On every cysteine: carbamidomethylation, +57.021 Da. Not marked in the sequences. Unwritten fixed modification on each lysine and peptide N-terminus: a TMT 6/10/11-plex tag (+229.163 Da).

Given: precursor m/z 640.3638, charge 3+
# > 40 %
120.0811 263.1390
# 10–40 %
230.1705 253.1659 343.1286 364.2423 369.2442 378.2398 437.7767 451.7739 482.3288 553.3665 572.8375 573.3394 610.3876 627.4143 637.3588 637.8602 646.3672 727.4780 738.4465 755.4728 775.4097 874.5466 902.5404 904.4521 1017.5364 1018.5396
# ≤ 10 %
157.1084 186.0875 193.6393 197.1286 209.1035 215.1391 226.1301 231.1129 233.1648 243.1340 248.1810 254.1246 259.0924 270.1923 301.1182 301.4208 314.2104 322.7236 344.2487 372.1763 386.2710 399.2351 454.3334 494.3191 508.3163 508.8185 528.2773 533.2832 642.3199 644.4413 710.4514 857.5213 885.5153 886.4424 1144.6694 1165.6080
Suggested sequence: RLAGQFLEELRNPF, probability 0.99
Monoisotopic mass: 1918.0628 Da | Explained intensity: 74% | Bonds covered: 9 of 13 | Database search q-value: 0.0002 | Observed mass: 1918.070 Da
Marked peaks: imm. F 120.0811, int GQ 186.0875, b1(2+) 193.6393, int LE-CO 215.1391, tag ion 230.1705, int LE 243.1340, int EE 259.0924, y2 263.1390, int LR 270.1923, b4(2+) 314.2104, int LEE 372.1763, b5(2+) 378.2398, b1 386.2710, int ELR 399.2351, b6(2+) 451.7739, b2-NH3 482.3288, b7(2+) 508.3163, b7(2+) iso1 508.8185, int EELR 528.2773, y4 533.2832, b3-NH3 553.3665, b8(2+) 572.8375, b8(2+) iso1 573.3394, b4-NH3 610.3876, b4 627.4143, b9(2+) 637.3588, b9(2+) iso1 637.8602, y5 646.3672, a5 727.4780, b5-NH3 738.4465, b5 755.4728, y6 775.4097, a6 874.5466, b6-NH3 885.5153, y7-H2O 886.4424, b6 902.5404, y7 904.4521, y8 1017.5364, y8 iso1 1018.5396, b8 1144.6694

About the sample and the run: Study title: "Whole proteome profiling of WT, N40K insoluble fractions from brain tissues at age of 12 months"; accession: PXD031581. Species of origin: Mus musculus. Sample conditions: run type: fraction series; material: hippocampus; time: 12 months of age; extract: RIPA-insoluble fraction (8 M urea, 2% SDS); tmt mix: wild type and N40K transgenic; fraction: 25. The protease used was trypsin. Precursors were fragmented using HCD; instrument: Q Exactive HF.